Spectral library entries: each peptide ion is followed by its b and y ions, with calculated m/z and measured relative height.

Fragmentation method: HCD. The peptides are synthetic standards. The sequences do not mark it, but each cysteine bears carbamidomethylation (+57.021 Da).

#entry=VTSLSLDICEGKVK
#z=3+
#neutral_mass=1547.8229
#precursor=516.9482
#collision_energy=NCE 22
#m/z, abundance, annotation
674.861, 999, y12++
725.385, 427, y13++
201.123, 216, b2
574.803, 125, y10++
631.345, 87, y11++
716.383, 43, b7
417.231, 27, y7++
720.371, 25, y6
531.287, 21, y9++
948.482, 18, y8
833.455, 17, y7
147.113, 12, y1
288.155, 12, b3
1148.598, 12, y10
474.745, 10, y8++
560.340, 9, y5
652.332, 9, b12++
431.298, 9, y4
1061.566, 8, y9
360.689, 6, y6++
401.239, 5, b4
246.181, 5, y2
488.271, 2, b5
1303.656, 1, b12

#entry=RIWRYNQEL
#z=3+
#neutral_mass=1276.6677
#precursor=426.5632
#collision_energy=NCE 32
#m/z, abundance, annotation
445.243, 999, b6++
509.272, 708, b7++
132.102, 453, y1
573.794, 329, b8++
306.690, 227, b4++
388.222, 104, b5++
456.272, 94, b3
270.192, 90, b2

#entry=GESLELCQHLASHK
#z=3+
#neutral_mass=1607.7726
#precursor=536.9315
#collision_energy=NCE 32
#m/z, abundance, annotation
668.346, 999, y11++
611.803, 903, y10++
547.282, 791, y9++
274.103, 672, b3
490.740, 477, y8++
187.071, 230, b2
147.113, 228, y1
442.241, 180, y4
692.384, 162, y6
371.204, 156, y3
284.172, 131, y2
555.325, 131, y5
980.473, 131, y8
711.862, 100, y12++
387.187, 79, b4
820.442, 65, y7
629.314, 61, b6
1093.557, 59, y9
663.311, 36, b12++
1222.600, 22, y10

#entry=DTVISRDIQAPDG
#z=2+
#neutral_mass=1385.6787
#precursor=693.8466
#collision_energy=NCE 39
#m/z, abundance, annotation
288.119, 999, y3
787.394, 252, b7
1028.537, 249, b9
359.156, 132, y4
217.082, 127, b2
316.150, 124, b3
1099.574, 122, b10
958.459, 106, y9
900.479, 104, b8
191.066, 63, y2
672.367, 61, b6
600.299, 52, y6
429.234, 41, b4
1170.611, 21, y11
871.427, 17, y8
516.266, 11, b5

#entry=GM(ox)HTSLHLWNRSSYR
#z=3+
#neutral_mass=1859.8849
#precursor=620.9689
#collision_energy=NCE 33
#m/z, abundance, annotation
760.392, 999, y12++
709.868, 629, y11++
828.921, 511, y13++
609.810, 173, y9++
175.119, 149, y1
541.281, 141, y8++
666.352, 138, y10++
484.738, 56, y7++
342.123, 43, b3
893.430, 33, b8
338.182, 27, y2
762.362, 24, b13++
205.064, 24, b2
334.677, 22, y5++
443.171, 19, b4

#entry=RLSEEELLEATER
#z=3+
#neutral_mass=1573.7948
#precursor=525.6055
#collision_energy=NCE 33
#m/z, abundance, annotation
744.352, 999, b6
605.289, 923, y5
857.436, 660, b7
476.246, 533, y4
718.373, 419, y6
615.310, 230, b5
405.209, 164, y3
175.119, 151, y1
970.520, 110, b8
486.267, 100, b4
831.457, 79, y7
304.162, 53, y2
372.680, 27, b6++
359.690, 24, y6++
270.192, 22, b2
357.224, 22, b3
429.222, 18, b7++
1099.563, 16, b9
308.158, 16, b5++
203.108, 14, y3++
960.500, 12, y8

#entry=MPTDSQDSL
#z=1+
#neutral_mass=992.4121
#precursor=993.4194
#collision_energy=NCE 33
#m/z, abundance, annotation
445.175, 999, b4
330.148, 893, b3
775.293, 635, b7
862.379, 557, y8
532.207, 498, b5
229.101, 437, b2
660.266, 317, b6
462.219, 148, y4
219.134, 136, y2
765.326, 55, y7

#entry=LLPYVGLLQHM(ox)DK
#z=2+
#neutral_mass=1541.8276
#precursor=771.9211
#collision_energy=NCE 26
#m/z, abundance, annotation
658.837, 999, y11++
957.482, 98, y8
1316.667, 78, y11
1056.551, 51, y9
227.175, 36, b2
715.379, 31, y12++
787.377, 28, y6
674.293, 28, y5
546.234, 26, y4
147.113, 26, y1
586.360, 21, b5
643.381, 18, b6
1219.614, 17, y10
900.461, 17, y7
528.779, 16, y9++
610.311, 12, y10++
756.465, 12, b7
409.175, 10, y3
324.228, 5, b3

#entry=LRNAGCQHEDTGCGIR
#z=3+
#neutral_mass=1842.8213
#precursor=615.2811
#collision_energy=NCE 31
#m/z, abundance, annotation
907.394, 999, y8
778.351, 997, y7
800.383, 762, b7
663.324, 608, y6
533.746, 586, b9++
469.225, 553, b8++
591.259, 460, b10++
522.730, 428, y9++
562.277, 315, y5
1044.453, 247, y9
175.119, 239, y1
672.325, 226, b6
778.820, 214, b14++
512.294, 175, b5
787.825, 139, y14++
336.666, 91, b6++
695.285, 76, y12++
641.783, 74, b11++
670.294, 66, b12++
730.804, 60, y13++
505.255, 55, y4
400.695, 53, b7++
270.192, 48, b2
345.224, 46, y3
835.362, 41, b15++
937.442, 40, b8
750.309, 39, b13++
384.235, 39, b3
865.876, 25, y15++

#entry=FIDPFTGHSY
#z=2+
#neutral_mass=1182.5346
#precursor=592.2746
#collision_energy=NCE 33
#m/z, abundance, annotation
808.362, 999, y7
923.389, 505, y8
261.160, 371, b2
564.241, 349, y5
376.187, 290, b3
404.685, 249, y7++
406.172, 229, y3
463.194, 202, y4
711.310, 200, y6
182.081, 81, y1
462.198, 54, y8++
269.113, 50, y2
1036.473, 38, y9
356.158, 18, y6++
473.239, 8, b4

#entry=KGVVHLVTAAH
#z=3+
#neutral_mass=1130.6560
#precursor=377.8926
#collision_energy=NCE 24
#m/z, abundance, annotation
156.077, 999, y1
502.288, 622, y10++
399.199, 570, y4
261.163, 459, b5++
498.267, 398, y5
521.319, 328, b5
317.705, 295, b6++
374.709, 230, y7++
367.240, 208, b7++
227.114, 186, y2
611.351, 133, y6
384.261, 113, b4
298.151, 101, y3
424.243, 96, y8++
453.282, 89, b9++
306.179, 85, y6++
488.801, 57, b10++
417.763, 56, b8++
634.404, 45, b6
473.777, 41, y9++
748.410, 26, y7
249.637, 25, y5++
285.192, 16, b3
847.478, 7, y8
905.557, 6, b9
200.103, 6, y4++
733.472, 6, b7
186.124, 5, b2
834.520, 3, b8

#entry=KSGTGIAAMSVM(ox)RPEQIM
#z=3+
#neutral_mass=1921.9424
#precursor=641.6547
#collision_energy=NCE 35
#m/z, abundance, annotation
150.058, 999, y1
830.911, 729, b16++
686.383, 470, b8
615.346, 370, b7
766.882, 337, b15++
544.309, 282, b6
817.424, 277, b9
263.142, 218, y2
773.397, 192, y6
920.433, 167, y7
904.456, 149, b10
653.834, 143, b13++
887.453, 139, b17++
1106.533, 76, y9
431.225, 68, b5
308.177, 63, b7++
216.134, 62, b2
617.296, 58, y5

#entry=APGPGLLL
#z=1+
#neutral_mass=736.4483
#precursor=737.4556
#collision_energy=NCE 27
#m/z, abundance, annotation
606.361, 999, b7
493.277, 834, b6
666.419, 579, y7
569.366, 545, y6
512.344, 454, y5
380.193, 104, b5
169.097, 54, b2
323.171, 25, b4
226.119, 16, b3
245.186, 12, y2
358.270, 10, y3

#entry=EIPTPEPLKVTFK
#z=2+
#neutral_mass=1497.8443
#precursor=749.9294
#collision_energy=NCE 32
#m/z, abundance, annotation
529.816, 999, y9++
1058.625, 694, y9
832.529, 633, y7
628.866, 399, y11++
1256.725, 219, y11
580.340, 193, y10++
416.768, 185, y7++
243.134, 123, b2
395.229, 72, y3
147.113, 70, y1
1159.672, 67, y10
294.181, 65, y2
494.297, 63, y4
622.392, 62, y5
961.572, 54, y8
735.476, 21, y6
685.408, 21, y12++
340.187, 20, b3
481.289, 15, y8++
441.234, 10, b4
538.287, 8, b5
1205.678, 6, b11
1104.630, 6, b10
1352.746, 3, b12